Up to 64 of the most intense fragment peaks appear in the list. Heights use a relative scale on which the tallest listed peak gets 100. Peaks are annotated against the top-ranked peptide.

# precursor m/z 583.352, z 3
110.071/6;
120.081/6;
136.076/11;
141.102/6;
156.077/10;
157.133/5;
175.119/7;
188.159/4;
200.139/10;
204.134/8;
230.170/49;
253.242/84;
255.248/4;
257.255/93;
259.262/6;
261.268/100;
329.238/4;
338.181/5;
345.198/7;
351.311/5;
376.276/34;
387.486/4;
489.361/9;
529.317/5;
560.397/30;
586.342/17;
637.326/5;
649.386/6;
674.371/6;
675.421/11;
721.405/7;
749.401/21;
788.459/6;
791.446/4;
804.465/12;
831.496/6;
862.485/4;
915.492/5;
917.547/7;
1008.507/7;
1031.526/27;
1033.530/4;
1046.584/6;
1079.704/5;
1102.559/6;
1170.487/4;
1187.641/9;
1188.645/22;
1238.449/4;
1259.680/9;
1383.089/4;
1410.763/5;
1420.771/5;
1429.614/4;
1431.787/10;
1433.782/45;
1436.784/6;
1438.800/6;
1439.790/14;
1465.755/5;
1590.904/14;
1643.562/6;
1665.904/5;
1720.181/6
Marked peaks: y1 (376.276); y2 (489.361); y3 (560.397); y4 (675.421); y5 (804.465); y6 (917.547); y7 (1046.584); b1 (345.198); b3 (831.496); b6 (1188.645); b7 (1259.680); whole tag (230.170)
Putative peptide: (tmt)-DK(tmt)EIEDAIK(tmt)
Assignment confidence: 99%
PTMs: a TMT 6/10/11-plex tag on the N-terminus, a TMT 6/10/11-plex tag on K2 and a TMT 6/10/11-plex tag on K9
Calculated mass: 1747.0336 Da
Intensity explained: 24%
Bond coverage: 8 of 8
From protein: Microtubule-associated protein 1 (MGAL_10B001951, A0A8B6FCP0)
Residues: 153-161

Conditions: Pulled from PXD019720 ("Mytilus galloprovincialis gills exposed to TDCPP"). Organism: Mytilus galloprovincialis. Mediterranean mussels were exposed for 7 and 28 days to seawater (control), an acetone solvent control, or 10 µg/L of the flame retardant TDCPP, and their gill proteomes were compared. Gill protein pools from the six treatments were labelled with TMT 6-plex, with one pool per treatment in each of three multiplexed experiments. Each experiment was split into eight high-pH reversed-phase fractions. Digestion: trypsin. The mass spectrometer used for acquisition was LTQ Orbitrap Elite.